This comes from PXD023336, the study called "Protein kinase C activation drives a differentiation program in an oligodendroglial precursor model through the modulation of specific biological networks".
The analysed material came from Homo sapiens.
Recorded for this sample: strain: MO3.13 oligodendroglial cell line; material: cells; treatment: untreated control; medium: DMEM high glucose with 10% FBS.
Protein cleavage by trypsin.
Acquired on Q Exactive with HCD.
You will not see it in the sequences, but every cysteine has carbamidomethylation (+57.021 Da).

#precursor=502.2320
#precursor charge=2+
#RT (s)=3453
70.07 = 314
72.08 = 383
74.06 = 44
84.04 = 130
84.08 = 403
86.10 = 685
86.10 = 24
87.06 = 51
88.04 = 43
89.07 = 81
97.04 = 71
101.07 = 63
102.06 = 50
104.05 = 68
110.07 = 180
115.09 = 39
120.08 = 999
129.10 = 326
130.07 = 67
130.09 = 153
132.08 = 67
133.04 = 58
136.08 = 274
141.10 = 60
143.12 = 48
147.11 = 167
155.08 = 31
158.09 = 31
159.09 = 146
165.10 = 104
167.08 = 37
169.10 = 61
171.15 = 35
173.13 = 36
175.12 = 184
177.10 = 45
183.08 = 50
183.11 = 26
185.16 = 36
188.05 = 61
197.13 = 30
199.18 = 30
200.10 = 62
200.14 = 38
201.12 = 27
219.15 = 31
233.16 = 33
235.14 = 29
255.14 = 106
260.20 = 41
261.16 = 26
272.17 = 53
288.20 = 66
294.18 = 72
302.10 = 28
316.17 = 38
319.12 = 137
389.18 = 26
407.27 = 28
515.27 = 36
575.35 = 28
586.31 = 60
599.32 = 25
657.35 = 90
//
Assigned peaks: 175.12: y1 +R | 272.17: y2 +P | 515.27: y4 +GW | 586.31: y5 +A | 657.35: y6 +A | 158.09: y1-NH3 | 255.14: y2-NH3 | 133.04: a1 | 319.12: a2 | 70.07: Imm-P | 159.09: Imm-W
Peptide: CWAAGWPR (confidence 0.99)
PTMs: only the fixed ones
Precursor error: +0.0 ppm
Share of listed intensity explained: 18%
Cleavages seen: 5 of 7
Organism: Homo sapiens
Residues whose order the peaks leave open: C1-W2, G5-W6